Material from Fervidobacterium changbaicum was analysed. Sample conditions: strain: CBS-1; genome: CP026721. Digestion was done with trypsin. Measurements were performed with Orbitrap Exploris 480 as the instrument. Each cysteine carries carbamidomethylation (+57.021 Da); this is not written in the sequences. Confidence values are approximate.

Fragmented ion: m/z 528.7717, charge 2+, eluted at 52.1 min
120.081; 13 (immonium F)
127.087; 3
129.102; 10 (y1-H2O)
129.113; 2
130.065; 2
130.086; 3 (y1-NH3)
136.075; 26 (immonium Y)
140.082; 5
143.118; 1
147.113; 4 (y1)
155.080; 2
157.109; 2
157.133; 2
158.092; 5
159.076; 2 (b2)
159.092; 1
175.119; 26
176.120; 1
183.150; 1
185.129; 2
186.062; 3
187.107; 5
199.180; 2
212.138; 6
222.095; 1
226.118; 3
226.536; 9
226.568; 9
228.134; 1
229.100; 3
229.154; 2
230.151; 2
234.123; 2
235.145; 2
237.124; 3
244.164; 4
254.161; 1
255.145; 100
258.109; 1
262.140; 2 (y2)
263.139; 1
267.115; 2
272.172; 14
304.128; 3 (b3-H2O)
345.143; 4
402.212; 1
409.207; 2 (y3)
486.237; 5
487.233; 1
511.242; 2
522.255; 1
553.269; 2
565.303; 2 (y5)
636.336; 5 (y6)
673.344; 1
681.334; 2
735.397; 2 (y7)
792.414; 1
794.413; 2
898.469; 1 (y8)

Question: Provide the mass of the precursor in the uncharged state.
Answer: (m/z − 1.00728) × 2 = 1055.529 Da.

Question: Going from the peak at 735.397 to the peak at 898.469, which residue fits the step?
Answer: The spacing of 163.072 matches tyrosine (Y), whose residue mass is 163.063.

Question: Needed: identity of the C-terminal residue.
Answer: Lysine, K.

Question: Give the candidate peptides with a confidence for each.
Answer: GTYVAGVFDK
Est. probability: 99%

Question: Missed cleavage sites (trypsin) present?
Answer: None were missed.